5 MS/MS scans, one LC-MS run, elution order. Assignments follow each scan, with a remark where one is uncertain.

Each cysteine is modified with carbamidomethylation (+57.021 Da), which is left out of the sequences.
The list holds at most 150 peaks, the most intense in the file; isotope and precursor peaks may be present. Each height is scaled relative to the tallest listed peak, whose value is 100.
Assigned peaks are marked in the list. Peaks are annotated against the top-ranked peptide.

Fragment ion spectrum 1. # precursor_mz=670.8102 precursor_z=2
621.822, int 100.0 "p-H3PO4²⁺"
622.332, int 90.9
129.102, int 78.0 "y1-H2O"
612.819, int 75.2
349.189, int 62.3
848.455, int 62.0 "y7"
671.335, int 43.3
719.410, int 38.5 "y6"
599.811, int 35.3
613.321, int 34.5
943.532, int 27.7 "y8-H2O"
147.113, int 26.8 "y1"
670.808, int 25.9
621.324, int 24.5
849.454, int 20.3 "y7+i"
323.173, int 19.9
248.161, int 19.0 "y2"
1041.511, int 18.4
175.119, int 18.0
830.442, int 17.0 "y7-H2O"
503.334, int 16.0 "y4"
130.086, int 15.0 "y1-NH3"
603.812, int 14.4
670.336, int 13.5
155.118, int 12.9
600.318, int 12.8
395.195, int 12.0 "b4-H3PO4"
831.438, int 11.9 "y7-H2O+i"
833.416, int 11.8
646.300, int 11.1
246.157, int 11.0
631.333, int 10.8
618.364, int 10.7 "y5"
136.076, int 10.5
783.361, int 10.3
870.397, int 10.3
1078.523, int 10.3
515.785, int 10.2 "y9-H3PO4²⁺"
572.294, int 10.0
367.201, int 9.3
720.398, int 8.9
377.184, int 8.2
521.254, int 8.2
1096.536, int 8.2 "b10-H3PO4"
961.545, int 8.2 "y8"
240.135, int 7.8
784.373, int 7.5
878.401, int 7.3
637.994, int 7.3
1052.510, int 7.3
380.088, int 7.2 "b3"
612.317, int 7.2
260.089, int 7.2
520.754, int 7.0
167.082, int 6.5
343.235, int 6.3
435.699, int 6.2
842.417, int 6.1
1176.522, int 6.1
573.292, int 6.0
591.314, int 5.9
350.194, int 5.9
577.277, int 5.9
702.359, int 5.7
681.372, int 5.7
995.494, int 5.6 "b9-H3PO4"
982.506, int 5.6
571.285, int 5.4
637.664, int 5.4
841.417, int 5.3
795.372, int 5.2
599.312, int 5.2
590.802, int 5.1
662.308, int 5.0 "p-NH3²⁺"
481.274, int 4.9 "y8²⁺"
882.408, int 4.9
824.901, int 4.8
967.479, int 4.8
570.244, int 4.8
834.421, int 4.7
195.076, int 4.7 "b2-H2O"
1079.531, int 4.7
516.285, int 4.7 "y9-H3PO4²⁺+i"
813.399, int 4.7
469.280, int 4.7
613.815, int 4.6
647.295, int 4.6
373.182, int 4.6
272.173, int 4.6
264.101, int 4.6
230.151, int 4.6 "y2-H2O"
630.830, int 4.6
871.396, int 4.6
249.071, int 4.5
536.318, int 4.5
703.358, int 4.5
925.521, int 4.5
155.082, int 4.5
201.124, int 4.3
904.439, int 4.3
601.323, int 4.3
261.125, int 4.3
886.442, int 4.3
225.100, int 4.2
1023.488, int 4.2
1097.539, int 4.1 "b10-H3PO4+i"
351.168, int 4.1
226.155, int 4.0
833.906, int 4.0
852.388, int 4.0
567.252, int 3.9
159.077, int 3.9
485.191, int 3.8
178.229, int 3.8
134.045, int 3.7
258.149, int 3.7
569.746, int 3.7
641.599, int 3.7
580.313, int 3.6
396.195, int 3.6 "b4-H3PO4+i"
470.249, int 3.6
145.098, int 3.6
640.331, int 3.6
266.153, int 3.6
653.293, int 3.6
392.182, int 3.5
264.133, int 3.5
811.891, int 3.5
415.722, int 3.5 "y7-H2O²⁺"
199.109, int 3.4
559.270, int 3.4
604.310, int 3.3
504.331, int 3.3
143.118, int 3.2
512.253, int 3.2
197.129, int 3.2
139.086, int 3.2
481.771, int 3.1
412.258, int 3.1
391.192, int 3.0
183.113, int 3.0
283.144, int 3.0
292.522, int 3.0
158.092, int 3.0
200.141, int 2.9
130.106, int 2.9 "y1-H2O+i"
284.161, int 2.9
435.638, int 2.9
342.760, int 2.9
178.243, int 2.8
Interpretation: [Gln->pyro-Glu]-QTS[Phospho]IETDRVTK [85%]; or [Gln->pyro-Glu]-QT[Phospho]SIETDRVTK [15%]
The doubt is over which residue is modified.
PTMs: cyclisation to pyroglutamate on the N-terminus and phosphorylation on S3
Share of listed intensity explained: 33%
From protein: Rab5 GDP/GTP exchange factor (Rabgef1, Q9JM13)

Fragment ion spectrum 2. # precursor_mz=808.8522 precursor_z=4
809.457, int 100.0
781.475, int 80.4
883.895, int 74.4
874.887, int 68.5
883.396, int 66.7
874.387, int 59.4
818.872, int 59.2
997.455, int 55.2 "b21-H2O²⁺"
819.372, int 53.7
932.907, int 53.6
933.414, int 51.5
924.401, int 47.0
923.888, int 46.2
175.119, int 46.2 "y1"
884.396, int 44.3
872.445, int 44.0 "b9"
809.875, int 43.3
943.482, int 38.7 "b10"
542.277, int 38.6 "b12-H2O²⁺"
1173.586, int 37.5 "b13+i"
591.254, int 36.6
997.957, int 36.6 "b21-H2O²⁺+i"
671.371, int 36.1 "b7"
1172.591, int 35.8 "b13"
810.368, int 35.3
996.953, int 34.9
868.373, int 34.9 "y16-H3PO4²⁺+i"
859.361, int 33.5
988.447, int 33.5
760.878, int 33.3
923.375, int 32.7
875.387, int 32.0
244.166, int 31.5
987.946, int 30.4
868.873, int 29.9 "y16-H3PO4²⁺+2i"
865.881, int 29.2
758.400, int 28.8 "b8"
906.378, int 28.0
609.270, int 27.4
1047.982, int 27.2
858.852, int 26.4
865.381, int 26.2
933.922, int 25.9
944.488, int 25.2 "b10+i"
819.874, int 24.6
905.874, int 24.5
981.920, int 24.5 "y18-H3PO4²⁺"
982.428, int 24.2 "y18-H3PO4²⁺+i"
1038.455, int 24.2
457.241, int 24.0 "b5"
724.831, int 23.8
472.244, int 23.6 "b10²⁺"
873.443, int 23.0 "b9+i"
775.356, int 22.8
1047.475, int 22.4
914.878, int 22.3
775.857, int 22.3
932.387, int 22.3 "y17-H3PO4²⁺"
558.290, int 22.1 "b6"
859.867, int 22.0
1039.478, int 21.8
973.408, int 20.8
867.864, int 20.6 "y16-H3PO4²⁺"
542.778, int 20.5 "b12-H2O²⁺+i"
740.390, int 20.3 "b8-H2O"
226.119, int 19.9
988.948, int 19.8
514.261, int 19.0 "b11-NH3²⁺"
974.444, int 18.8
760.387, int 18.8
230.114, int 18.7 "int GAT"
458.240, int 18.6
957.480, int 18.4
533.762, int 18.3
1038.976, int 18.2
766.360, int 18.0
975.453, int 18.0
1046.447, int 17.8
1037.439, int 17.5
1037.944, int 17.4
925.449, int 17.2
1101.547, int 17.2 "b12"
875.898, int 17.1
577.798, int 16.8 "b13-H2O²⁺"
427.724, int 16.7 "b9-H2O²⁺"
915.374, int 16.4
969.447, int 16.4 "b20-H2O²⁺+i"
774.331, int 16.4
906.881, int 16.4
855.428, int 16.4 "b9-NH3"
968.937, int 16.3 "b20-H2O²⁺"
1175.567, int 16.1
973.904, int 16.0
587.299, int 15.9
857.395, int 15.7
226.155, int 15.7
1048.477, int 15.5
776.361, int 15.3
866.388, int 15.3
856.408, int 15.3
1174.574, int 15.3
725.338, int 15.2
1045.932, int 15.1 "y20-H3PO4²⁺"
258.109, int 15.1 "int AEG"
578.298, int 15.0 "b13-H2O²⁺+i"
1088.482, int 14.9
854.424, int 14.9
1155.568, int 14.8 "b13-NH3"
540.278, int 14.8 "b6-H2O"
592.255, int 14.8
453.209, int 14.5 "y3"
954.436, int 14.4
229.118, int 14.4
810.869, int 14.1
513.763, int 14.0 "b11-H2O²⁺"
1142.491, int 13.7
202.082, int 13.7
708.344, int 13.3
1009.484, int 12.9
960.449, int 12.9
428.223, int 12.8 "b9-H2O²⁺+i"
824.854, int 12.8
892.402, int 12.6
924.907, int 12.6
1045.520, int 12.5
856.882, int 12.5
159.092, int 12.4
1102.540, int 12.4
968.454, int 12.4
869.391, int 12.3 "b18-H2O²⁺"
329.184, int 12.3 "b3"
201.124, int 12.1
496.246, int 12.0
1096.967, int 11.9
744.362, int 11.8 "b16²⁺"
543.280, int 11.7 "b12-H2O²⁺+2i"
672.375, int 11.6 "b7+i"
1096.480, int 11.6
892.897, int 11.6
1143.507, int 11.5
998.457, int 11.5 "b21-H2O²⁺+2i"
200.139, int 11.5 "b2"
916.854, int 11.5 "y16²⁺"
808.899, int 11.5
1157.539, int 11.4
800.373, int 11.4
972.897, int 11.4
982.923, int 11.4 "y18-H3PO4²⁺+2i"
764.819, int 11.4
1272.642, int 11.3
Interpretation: KAEGATLSNATGAVESTS[Phospho]QAGDRGSVSS[Phospho]YDR [15%]; or KAEGATLSNATGAVESTS[Phospho]QAGDRGSVS[Phospho]SYDR [15%]; or KAEGATLSNATGAVES[Phospho]TSQAGDRGSVSS[Phospho]YDR [10%]; or KAEGATLSNATGAVES[Phospho]TSQAGDRGSVS[Phospho]SYDR [10%]
The doubt is over which residue is modified.

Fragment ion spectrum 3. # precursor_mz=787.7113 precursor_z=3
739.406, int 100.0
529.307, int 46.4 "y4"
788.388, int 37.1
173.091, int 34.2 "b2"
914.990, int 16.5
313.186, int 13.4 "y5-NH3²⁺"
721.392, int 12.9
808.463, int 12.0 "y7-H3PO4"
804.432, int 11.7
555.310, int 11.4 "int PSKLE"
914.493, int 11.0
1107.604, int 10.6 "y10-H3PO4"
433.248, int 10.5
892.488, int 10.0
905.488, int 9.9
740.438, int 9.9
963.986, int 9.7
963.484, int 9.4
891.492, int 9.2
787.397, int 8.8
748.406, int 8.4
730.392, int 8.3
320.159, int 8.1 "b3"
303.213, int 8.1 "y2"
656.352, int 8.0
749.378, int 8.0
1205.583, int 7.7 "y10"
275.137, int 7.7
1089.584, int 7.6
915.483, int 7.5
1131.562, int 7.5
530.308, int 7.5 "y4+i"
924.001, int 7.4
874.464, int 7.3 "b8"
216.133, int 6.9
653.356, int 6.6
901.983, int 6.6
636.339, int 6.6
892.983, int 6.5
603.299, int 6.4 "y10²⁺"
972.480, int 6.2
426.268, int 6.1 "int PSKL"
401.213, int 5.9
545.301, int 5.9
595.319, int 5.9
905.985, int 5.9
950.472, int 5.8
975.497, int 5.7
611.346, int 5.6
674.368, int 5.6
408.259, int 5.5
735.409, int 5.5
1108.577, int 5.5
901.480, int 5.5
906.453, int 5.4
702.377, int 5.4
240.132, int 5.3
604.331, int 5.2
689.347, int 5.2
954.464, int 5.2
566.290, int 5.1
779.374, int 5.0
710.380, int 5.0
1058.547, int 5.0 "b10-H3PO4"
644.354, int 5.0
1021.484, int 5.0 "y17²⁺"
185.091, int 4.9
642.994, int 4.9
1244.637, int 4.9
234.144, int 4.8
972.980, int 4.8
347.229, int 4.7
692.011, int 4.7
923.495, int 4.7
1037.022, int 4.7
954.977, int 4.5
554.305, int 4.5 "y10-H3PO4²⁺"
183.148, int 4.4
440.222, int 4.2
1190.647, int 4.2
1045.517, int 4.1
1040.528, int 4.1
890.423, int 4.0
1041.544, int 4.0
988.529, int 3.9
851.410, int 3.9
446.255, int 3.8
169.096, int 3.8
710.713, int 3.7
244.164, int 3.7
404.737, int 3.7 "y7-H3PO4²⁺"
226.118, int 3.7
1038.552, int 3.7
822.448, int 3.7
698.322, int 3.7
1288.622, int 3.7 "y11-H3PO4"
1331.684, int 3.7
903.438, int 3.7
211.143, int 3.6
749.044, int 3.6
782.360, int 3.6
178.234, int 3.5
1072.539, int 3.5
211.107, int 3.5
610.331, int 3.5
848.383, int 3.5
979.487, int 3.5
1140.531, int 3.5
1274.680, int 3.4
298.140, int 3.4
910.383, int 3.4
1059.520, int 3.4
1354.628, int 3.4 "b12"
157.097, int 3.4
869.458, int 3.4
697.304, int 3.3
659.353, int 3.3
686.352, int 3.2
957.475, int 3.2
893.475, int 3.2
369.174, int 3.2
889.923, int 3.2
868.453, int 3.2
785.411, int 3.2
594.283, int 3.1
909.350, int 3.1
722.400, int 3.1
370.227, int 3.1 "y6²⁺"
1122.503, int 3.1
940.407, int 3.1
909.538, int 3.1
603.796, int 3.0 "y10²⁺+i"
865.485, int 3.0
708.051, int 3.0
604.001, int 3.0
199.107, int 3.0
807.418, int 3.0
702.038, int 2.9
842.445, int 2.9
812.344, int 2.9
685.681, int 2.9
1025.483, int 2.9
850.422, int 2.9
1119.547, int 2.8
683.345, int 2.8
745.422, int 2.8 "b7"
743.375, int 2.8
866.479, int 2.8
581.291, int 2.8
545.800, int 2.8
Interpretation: TAFPSKLETT[Phospho]PTTS[Phospho]PLPERK [85%]
PTMs: phosphorylation on T10 and phosphorylation on S14
Share of listed intensity explained: 22%
From protein: Leucine-rich repeat-containing protein 7 (Lrrc7, Q80TE7)

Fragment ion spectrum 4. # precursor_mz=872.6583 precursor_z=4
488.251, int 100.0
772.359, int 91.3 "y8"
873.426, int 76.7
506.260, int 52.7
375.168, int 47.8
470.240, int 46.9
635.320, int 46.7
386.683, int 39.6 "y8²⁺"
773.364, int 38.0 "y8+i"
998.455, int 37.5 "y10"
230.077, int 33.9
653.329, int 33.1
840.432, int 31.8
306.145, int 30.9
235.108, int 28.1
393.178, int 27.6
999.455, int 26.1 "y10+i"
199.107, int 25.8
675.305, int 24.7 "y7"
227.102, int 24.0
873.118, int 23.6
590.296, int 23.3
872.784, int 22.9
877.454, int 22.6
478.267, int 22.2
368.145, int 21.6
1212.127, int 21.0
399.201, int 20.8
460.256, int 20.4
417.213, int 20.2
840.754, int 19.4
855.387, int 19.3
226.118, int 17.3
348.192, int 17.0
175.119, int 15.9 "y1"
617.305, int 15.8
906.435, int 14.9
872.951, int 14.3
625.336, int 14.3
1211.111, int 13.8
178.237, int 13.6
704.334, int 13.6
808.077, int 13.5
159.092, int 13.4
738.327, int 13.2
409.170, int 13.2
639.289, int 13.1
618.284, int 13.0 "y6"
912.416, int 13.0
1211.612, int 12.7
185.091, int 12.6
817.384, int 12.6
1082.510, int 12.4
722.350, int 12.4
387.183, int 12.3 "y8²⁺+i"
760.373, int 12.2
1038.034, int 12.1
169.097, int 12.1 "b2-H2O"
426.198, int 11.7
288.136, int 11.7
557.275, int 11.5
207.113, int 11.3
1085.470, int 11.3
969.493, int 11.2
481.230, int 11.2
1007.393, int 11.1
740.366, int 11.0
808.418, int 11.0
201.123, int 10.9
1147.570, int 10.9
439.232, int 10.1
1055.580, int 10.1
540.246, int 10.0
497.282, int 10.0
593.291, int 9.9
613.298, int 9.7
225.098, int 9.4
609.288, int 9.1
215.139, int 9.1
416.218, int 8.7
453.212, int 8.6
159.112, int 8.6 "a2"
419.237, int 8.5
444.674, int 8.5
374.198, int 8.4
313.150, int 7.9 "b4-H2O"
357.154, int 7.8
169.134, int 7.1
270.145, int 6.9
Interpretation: SVSGASTGLSSS[Phospho]PLSSPRSPVFSFSPEPGAGDEAR [15%]; or S[Phospho]VSGASTGLSSSPLSSPRSPVFSFSPEPGAGDEAR [10%]; or SVSGASTGLSSSPLSS[Phospho]PRSPVFSFSPEPGAGDEAR [5%]; or SVSGASTGLSSSPLSSPRS[Phospho]PVFSFSPEPGAGDEAR [5%]
The doubt is over which residue is modified.

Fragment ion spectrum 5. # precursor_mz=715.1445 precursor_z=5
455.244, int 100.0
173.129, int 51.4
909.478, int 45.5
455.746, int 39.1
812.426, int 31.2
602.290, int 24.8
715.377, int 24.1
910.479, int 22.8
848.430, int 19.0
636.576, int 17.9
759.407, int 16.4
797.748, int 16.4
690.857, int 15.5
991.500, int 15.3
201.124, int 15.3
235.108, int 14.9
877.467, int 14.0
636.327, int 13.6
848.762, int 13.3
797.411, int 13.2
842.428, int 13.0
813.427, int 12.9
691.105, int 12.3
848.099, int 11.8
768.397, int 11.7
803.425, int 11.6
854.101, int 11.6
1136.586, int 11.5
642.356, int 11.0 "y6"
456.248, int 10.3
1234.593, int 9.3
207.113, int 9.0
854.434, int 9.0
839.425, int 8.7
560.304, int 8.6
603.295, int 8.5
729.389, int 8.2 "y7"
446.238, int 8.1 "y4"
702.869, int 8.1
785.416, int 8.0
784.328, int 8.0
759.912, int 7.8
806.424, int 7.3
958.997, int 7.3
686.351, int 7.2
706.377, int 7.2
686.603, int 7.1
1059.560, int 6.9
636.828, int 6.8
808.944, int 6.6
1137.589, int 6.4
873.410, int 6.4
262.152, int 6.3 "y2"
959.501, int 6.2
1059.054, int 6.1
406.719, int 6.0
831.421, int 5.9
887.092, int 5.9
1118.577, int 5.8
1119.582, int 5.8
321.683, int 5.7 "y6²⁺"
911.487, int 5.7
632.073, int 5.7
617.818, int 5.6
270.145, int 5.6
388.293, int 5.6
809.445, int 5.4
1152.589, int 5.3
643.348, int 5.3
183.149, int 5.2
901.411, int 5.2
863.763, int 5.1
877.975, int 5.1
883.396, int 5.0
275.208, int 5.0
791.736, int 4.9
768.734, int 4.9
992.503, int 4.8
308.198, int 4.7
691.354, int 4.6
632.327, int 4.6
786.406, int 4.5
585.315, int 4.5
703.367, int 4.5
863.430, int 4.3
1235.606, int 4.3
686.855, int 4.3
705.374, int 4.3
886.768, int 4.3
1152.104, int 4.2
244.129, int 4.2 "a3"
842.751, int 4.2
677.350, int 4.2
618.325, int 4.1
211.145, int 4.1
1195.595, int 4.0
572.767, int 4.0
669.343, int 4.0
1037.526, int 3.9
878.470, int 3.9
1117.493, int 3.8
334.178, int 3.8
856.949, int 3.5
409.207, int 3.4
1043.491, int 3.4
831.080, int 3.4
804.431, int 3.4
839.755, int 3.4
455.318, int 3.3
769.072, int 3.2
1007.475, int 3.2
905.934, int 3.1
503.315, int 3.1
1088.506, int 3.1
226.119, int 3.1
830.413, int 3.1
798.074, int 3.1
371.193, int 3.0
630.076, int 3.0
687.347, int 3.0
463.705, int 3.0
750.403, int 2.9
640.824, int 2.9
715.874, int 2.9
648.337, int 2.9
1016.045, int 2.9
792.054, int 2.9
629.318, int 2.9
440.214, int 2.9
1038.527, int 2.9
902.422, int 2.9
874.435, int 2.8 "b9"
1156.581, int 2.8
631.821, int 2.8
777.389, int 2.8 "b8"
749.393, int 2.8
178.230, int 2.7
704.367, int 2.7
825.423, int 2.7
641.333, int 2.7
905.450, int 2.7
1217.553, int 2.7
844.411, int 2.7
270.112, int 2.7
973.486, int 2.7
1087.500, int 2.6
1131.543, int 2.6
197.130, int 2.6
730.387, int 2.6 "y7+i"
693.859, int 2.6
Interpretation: SSPGLYTAPVQDSLQPTAVSPTY[Phospho]SSDISPVSPSR [50%]

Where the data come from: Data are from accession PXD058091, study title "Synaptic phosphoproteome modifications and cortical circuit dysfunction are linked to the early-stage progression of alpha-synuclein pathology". Organism(s): Mus musculus. Mice were injected in the cortex or striatum with mouse alpha-synuclein preformed fibrils (PFFs) or monomeric alpha-synuclein as control to model early synucleinopathy. Phosphoproteomics of sensorimotor cortex homogenates 3 months post-injection compares PFF- versus monomer-injected animals for each injection site. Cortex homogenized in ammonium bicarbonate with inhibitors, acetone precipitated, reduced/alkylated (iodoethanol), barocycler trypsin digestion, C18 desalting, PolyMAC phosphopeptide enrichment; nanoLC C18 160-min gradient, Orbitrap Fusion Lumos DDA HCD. Conditions of this sample: strain: C57; material: sensorimotor cortex homogenate; treatment: alpha-synuclein preformed fibrils; time: 3 months post-injection; extract: phosphopeptide enrichment (PolyMAC). Cleaved with trypsin. Tandem mass spectra were obtained on Orbitrap Fusion Lumos by means of HCD fragmentation.